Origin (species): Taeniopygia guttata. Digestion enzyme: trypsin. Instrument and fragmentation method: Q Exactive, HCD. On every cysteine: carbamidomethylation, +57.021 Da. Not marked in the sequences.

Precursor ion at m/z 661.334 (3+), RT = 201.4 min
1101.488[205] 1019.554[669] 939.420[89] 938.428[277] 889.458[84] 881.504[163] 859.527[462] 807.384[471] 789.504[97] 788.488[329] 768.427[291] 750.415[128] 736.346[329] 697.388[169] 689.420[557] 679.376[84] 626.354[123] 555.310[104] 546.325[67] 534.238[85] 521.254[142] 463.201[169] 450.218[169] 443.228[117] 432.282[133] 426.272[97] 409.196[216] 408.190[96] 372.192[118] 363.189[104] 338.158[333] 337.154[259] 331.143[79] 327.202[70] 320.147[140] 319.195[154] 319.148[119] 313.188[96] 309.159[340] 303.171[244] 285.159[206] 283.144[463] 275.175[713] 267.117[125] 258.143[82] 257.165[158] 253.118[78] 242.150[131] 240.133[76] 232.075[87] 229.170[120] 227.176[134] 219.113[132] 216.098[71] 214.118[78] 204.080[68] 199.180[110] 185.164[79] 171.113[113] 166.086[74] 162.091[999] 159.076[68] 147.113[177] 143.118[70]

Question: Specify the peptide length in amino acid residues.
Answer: The peptide is 20 residues long.

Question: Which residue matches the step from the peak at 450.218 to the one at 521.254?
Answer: Delta = 71.036; match: alanine (A) (residue mass 71.037).

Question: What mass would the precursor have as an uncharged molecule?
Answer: Neutral mass: 1980.980 Da; formula: (m/z − 1.00728) × 3.

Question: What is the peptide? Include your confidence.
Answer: SPISVAAAAIYMASQASSEK (99%)

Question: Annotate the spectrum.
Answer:
| m/z | ion |
|---|---|
| 147.11 | y1 |
| 363.19 | y3 |
| 450.22 | y4 |
| 521.25 | y5 |
| 736.35 | y7 |
| 807.38 | y8 |
| 938.43 | y9 |
| 1101.49 | y10 |
| 555.31 | b6 |
| 626.35 | b7 |
| 697.39 | b8 |
| 768.43 | b9 |
| 881.50 | b10 |
| 258.14 | y2-H2O |
| 679.38 | b8-H2O |
| 750.42 | b9-H2O |
| 214.12 | int(AAA) |
| 242.15 | int(VAA) |
| 313.19 | int(VAAA) |
| 327.20 | int(AAAI) |

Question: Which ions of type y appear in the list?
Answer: y1, y3, y4, y5, y7, y8, y9 and y10.

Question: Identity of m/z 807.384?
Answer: m/z 807.384 is due to y8, that is, the last 8 residues (ASQASSEK), charge 1+.

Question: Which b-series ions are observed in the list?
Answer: b6, b7, b8, b9 and b10.